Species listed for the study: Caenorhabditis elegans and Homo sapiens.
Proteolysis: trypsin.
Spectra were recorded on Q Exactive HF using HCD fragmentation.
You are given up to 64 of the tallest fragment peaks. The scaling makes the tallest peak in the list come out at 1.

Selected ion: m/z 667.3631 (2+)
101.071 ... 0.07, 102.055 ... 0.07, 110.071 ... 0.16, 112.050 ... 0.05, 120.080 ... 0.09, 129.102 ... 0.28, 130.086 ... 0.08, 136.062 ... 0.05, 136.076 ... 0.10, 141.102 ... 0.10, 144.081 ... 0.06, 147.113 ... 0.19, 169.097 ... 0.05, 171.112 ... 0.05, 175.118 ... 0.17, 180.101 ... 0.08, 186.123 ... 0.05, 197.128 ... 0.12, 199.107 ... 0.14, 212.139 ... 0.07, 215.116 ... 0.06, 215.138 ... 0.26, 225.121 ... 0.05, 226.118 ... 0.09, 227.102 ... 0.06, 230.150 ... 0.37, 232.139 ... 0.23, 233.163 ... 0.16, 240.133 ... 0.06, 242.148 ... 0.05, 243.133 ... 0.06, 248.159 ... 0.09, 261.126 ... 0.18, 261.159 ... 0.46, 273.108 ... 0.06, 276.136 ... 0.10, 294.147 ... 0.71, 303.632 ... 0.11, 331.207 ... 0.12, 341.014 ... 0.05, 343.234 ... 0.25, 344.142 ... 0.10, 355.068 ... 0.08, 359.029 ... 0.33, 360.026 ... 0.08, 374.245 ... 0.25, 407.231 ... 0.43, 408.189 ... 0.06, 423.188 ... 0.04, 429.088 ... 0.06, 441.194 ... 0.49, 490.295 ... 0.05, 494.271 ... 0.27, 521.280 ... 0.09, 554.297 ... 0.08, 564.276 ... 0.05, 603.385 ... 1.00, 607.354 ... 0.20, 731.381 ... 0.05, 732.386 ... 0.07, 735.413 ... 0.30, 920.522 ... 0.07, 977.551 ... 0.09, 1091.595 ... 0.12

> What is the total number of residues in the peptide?
Peptide length = 11 residues.

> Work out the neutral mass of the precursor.
(m/z − 1.00728) × 2 = 1332.712 Da.

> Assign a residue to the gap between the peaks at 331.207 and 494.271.
The spacing comes out at 163.064. That corresponds to tyrosine (Y), residue mass 163.063.

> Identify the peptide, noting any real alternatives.
* ELNGK[+57.0215]QIYVGR, fairly high, 90%

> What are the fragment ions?
101.071 (imm(Q)), 102.055 (a1), 136.076 (imm(Y)), 175.118 (y1), 215.116 (y2-NH3), 215.138 (a2), 225.121 (b2-H2O), 232.139 (y2), 243.133 (b2), 331.207 (y3), 494.271 (y4), 607.354 (y5), 735.413 (y6), 920.522 (y7), 977.551 (y8), 1091.595 (y9)

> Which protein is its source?
Polyadenylate-binding protein 1 (PABPC1, P11940, Homo sapiens), residues 255 to 265 (other genes whose proteins hold it: 1).

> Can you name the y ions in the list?
y1, y2, y3, y4, y5, y6, y7, y8 and y9.